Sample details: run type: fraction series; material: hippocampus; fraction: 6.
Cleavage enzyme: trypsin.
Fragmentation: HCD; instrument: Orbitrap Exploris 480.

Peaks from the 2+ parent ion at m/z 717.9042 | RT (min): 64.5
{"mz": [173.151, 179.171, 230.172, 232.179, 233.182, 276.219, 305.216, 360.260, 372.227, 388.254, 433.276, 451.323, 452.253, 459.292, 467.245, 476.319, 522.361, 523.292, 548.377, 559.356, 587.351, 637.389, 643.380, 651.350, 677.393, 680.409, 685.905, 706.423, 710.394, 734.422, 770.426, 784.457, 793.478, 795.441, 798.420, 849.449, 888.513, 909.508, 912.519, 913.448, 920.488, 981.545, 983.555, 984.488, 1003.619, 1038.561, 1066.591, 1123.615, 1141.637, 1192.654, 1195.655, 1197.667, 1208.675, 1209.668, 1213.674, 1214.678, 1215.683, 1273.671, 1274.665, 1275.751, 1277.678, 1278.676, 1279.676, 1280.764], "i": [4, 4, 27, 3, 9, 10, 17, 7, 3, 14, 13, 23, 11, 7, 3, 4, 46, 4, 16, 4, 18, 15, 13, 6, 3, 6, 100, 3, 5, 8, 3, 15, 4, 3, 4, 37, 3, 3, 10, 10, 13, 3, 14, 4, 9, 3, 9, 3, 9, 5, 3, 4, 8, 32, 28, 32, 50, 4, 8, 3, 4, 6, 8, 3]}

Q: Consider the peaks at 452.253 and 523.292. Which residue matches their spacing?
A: The two peaks differ by 71.039; this matches alanine (A), residue mass 71.037.

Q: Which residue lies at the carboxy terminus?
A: K (lysine).

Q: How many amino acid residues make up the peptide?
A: 7 amino acid residues.

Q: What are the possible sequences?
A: (tmtpro)-M(ox)AQFDAK(tmtpro)
Confidence in the match: 0.99
Lower-ranked matches: none found

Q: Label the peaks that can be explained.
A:
305.22  cleaved tag
451.32  y(1)
452.25  b(1)
459.29  b(2)-CH4SO
522.36  y(2)
523.29  b(2)
587.35  b(3)-CH4SO
637.39  y(3)
651.35  b(3)
685.91  p-CH4SO++
734.42  b(4)-CH4SO
770.43  a(4)
784.46  y(4)
798.42  b(4)
849.45  b(5)-CH4SO
912.52  y(5)
913.45  b(5)
920.49  b(6)-CH4SO
983.56  y(6)
984.49  b(6)

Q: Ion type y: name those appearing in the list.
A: y1, y2, y3, y4, y5 and y6.

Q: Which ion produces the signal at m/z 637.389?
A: Identity of m/z 637.389: y(3) - the last 3 residues (DAK), charge 1+.